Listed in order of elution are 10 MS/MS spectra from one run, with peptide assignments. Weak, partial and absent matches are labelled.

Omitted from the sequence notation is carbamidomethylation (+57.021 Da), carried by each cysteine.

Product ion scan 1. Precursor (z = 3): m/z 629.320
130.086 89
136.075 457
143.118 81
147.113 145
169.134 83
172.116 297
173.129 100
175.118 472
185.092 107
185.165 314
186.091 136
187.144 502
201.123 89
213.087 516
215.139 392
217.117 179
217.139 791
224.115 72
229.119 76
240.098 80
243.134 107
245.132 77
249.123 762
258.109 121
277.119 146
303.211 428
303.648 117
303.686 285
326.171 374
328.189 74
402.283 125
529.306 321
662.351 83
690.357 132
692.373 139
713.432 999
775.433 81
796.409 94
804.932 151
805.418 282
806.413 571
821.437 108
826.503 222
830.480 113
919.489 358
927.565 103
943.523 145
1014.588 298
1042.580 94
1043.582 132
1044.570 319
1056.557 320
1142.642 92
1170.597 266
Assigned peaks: 175.118 (y1 +R), 303.211 (y2 +K), 529.306 (y4 +PE), 692.373 (y5 +Y), 806.413 (y6 +N), 919.489 (y7 +I), 1056.557 (y8 +H), 1170.597 (y9 +N), 804.932 (y13(2+)), 277.119 (b2 +FE), 796.409 (y13-17(2+)), 249.123 (a2), 326.171 (internal PDL), 690.357 (internal PDLLNH), 136.075 (imm(Y))
Call: FEPDLLNHINYPEKR with an M+1 precursor
Chance of being right: 55%
Not ruled out: FEPDLLN[Deamidated]HINYPEKR (35%)

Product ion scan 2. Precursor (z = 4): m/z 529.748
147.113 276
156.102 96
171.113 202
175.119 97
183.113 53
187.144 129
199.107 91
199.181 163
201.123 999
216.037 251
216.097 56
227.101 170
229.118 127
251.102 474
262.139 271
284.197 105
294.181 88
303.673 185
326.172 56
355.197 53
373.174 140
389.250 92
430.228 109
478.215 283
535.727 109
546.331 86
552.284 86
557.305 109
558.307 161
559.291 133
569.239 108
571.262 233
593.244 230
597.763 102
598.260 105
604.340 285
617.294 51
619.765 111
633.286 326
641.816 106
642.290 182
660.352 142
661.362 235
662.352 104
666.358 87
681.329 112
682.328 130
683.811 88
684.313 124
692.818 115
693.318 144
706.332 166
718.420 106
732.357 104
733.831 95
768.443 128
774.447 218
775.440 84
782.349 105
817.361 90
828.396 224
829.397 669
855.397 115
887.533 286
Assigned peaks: none made
Call: unidentified

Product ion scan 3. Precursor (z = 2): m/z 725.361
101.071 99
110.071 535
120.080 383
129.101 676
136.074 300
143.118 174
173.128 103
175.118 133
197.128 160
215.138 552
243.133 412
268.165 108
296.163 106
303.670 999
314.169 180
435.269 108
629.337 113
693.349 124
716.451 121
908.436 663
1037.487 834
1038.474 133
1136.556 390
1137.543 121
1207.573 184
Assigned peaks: 175.118 (y1 +R), 435.269 (y3 +LF), 693.349 (y5 +EE), 908.436 (y7 +SQ), 1037.487 (y8 +Q[Deamidated]), 1136.556 (y9 +V), 1207.573 (y10 +A), 243.133 (b2 +EL), 314.169 (b3 +A), 296.163 (b3-18), 215.138 (a2), 101.071 (imm(Q)), 120.080 (imm(F))
Call: ELAVQ[Deamidated]SQEELFR
Chance of being right: 99%
Not ruled out: none close
Modifications: deamidation on Q5

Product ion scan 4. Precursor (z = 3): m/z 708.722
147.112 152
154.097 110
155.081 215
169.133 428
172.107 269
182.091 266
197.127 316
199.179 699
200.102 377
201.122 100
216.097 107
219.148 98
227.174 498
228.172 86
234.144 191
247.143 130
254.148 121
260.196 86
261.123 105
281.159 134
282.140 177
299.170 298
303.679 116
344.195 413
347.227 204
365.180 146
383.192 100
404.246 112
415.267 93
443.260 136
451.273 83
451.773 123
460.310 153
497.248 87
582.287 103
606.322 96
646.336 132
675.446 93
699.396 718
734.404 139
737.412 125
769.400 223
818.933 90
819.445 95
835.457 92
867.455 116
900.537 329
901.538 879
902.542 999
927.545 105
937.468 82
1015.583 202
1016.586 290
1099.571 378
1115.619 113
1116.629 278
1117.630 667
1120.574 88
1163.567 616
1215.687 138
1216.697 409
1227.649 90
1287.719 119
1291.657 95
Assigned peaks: 147.112 (y1 +K), 234.144 (y2 +S), 347.227 (y3 +I), 404.246 (y4 +G), 734.404 (y8), 1163.567 (y12), 582.287 (y12(2+)), 1291.657 (y13 +K), 646.336 (y13(2+)), 769.400 (y15(2+) +FV), 818.933 (y16(2+) +V), 867.455 (y17(2+) +P), 227.174 (b2 +LI), 1099.571 (y12-64), 835.457 (y17-64(2+)), 199.179 (a2), 344.195 (internal PVF), 443.260 (internal PVFV)
Call: LIYPVFVKPANM[Oxidation]GSSVGISK with an M+1 precursor
Chance of being right: 99%
Not ruled out: none close
Modifications: oxidation on M12

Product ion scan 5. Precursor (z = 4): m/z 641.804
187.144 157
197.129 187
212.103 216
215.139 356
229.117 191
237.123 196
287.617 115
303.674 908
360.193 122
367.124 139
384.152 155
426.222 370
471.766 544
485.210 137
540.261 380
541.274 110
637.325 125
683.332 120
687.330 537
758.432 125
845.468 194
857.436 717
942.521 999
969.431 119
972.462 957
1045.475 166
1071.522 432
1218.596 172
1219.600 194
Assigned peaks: 426.222 (y4), 540.261 (y5 +N), 687.330 (y6 +F), 857.436 (y8 +GI), 972.462 (y9 +N[Deamidated]), 1071.522 (y10 +V), 1218.596 (y11 +F), 1045.475 (y19(2+)), 215.139 (b2 +LT), 197.129 (b2-18), 360.193 (b3-18), 187.144 (a2), 212.103 (internal PN), 384.152 (internal PNGD), 1219.600 (y11+i)
Call: LTYPNGDVYEGHFVN[Deamidated]GIFNGHGR
Chance of being right: 90%
Not ruled out: none close
Modifications: deamidation on N15

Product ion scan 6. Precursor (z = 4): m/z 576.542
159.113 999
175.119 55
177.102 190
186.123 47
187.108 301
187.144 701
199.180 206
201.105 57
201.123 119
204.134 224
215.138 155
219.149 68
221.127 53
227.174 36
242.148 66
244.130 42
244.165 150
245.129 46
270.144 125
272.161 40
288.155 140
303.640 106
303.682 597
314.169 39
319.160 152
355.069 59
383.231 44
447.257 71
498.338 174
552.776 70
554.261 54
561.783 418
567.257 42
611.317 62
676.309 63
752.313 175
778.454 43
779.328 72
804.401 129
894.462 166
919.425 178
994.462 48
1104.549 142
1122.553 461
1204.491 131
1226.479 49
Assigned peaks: 204.134 (y2 +GK), 319.160 (y3 +N[Deamidated]), 447.257 (y4 +K), 894.462 (y8), 1122.553 (y10 +PM), 561.783 (y10(2+)), 611.317 (y11(2+) +V), 187.108 (b2 +SV), 288.155 (b3 +T), 186.123 (y2-18), 1104.549 (y10-18), 552.776 (y10-18(2+)), 270.144 (b3-18), 383.231 (b4-18), 159.113 (a2), 187.144 (internal TI-28), 201.123 (internal VT), 215.138 (internal TI), 244.130 (internal KD), 272.161 (internal TIG), 676.309 (internal PMGFKD)
Call: SVTIGFDNTFVPMGFKDKN[Deamidated]GK
Chance of being right: 90%
Not ruled out: none close
Modifications: deamidation on N19

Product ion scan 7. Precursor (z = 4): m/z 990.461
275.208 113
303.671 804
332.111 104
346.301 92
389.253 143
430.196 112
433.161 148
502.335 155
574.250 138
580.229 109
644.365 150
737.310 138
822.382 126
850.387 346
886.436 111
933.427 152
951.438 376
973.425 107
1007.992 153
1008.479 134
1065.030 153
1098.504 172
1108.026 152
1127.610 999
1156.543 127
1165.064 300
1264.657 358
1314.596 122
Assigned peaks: 275.208 (y2 +KK), 389.253 (y3 +N), 502.335 (y4 +I), 1127.610 (y9), 1264.657 (y10 +H), 1007.992 (y16(2+)), 1108.026 (y18(2+) +SL), 1165.064 (y19(2+) +N), 574.250 (b6), 737.310 (b7 +Y), 850.387 (b8 +I), 951.438 (b9 +T), 1098.504 (b10 +F), 1314.596 (b12 +TD), 1156.543 (y19-17(2+)), 933.427 (b9-18), 332.111 (internal DTD), 430.196 (internal TDVN)
Call: GKSEGDYITFTDTDVNSLDEIDMFHPTYTYINKK with an M+1 precursor
Chance of being right: 70%
Not ruled out: GKSEGDYITFTDTDVN[Deamidated]SLDEIDMFHPTYTYINKK (20%)

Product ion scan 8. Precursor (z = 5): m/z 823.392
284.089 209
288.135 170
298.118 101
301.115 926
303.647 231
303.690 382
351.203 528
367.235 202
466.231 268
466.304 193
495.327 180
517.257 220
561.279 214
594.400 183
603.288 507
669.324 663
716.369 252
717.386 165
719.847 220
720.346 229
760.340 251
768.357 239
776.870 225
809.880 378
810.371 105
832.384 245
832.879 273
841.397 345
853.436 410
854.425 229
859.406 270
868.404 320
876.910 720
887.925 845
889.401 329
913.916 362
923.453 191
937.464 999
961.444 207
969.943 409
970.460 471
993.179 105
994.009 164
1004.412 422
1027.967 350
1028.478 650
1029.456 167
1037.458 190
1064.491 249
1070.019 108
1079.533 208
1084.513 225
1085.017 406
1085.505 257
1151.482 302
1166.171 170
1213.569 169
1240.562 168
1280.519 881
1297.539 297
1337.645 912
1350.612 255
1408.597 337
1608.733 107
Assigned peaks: 351.203 (y3 +FGK), 466.231 (y4 +D), 603.288 (y5 +H), 716.369 (y6 +L), 853.436 (y7 +H), 1337.645 (y11), 669.324 (y11(2+)), 719.847 (y12(2+) +T), 776.870 (y13(2+) +N), 841.397 (y14(2+) +E), 876.910 (y15(2+) +A), 969.943 (y16(2+) +W), 517.257 (b5), 760.340 (b7 +QD), 1004.412 (b9 +ED), 1151.482 (b10 +F), 1280.519 (b11 +E), 1408.597 (b12 +K), 809.880 (b14(2+) +PI), 859.406 (b15(2+) +V), 887.925 (b16(2+) +G), 937.464 (b17(2+) +V), 994.009 (b18(2+) +I), 854.425 (b23(3+)), 768.357 (y13-17(2+)), 832.384 (y14-18(2+)), 832.879 (y14-17(2+)), 868.404 (y15-17(2+)), 961.444 (y16-17(2+)), 1079.533 (b20-17(2+)), 288.135 (internal TW), 367.235 (internal PIVG), 466.304 (internal PIVGV), 720.346 (y12(2+)+i)
Call: RATGMQDEDFEKPIVGVISTWAENTPCNIHLHDFGK
Chance of being right: 99%
Not ruled out: none close
Modifications: only the fixed ones | Peptide ends: one end was not made by the enzyme

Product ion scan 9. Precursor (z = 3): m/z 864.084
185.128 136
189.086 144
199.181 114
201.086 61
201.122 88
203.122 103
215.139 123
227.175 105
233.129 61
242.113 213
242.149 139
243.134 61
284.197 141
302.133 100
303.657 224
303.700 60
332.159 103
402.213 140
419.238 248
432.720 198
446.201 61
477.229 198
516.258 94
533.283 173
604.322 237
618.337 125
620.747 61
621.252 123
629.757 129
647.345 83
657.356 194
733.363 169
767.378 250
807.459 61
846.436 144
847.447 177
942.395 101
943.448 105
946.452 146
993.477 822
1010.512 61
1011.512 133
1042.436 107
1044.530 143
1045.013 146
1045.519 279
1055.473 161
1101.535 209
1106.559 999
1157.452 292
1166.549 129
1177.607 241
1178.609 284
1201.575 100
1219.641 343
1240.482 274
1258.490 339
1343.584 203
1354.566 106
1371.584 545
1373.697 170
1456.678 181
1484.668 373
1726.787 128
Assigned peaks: 419.238 (y3 +PFR), 533.283 (y4 +N), 604.322 (y5 +A), 767.378 (y6 +Y), 432.720 (y7(2+) +P), 993.477 (y8 +E), 1106.559 (y9 +I), 1219.641 (y10 +I), 1101.535 (y19(2+)), 1201.575 (y21(2+) +AE), 189.086 (b2 +ST), 1042.436 (b10), 1157.452 (b11 +D), 1258.490 (b12 +T), 1371.584 (b13 +L), 1484.668 (b14 +I), 1726.787 (b16 +IE), 402.213 (y3-17), 516.258 (y4-17), 242.113 (b3-18), 1240.482 (b12-18), 1354.566 (b13-17), 1343.584 (a13), 1456.678 (a14), 199.181 (internal LI-28), 201.086 (internal AE), 201.122 (internal SL), 215.139 (internal TL), 227.175 (internal LI), 243.134 (internal IE), 302.133 (internal TAE), 332.159 (internal PYA), 446.201 (internal PYAN)
Call: STAENTTDSLDTLIIEPYANPFR + a sodium ion in place of a proton (+21.982 Da) (site open)
Chance of being right: 90%
Not ruled out: none close

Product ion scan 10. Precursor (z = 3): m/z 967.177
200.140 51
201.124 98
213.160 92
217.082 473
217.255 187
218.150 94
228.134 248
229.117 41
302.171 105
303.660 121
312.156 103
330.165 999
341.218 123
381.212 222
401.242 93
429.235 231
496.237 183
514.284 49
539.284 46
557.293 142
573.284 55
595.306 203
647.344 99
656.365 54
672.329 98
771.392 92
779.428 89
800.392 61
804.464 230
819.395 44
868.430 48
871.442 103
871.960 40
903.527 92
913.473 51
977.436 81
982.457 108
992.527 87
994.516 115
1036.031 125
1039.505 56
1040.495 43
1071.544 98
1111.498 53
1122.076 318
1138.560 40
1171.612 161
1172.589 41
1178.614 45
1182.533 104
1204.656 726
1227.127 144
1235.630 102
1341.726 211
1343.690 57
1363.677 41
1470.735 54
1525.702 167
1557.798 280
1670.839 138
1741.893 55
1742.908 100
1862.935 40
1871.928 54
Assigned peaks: 218.150 (y2 +AK), 381.212 (y3 +Y), 496.237 (y4 +D), 595.306 (y5 +V), 779.428 (y7 +AI), 994.516 (y9 +SQ), 1204.656 (y11 +PL), 1470.735 (y13 +EH), 1741.893 (y16 +ALS), 992.527 (y18(2+) +LE), 1036.031 (y19(2+) +S), 1071.544 (y20(2+) +A), 1122.076 (y21(2+) +T), 1171.612 (y22(2+) +V), 1235.630 (y23(2+) +Q), 217.082 (b2 +TD), 330.165 (b3 +L), 429.235 (b4 +V), 557.293 (b5 +Q), 656.365 (b6 +V), 1341.726 (b13), 1557.798 (b15 +SE), 200.140 (y2-18), 201.124 (y2-17), 1227.127 (y23-17(2+)), 312.156 (b3-18), 539.284 (b5-18), 302.171 (a3), 401.242 (a4), 213.160 (internal LV), 228.134 (internal VQ), 229.117 (internal DL), 341.218 (internal LVQ), 1742.908 (y16+i)
Call: TDLVQVTASLEALSEHPLSQAIVDYAK with an M+1 precursor
Chance of being right: 99%
Not ruled out: none close
Modifications: none

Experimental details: The biological source of the sample is Streptococcus mutans serotype C. Sample details: material: cytoplasmic membrane; medium: Terleckyj defined medium; genotype: wild type. Peptides were generated by digestion with trypsin. The mass spectrometer used for acquisition was Q Exactive HF.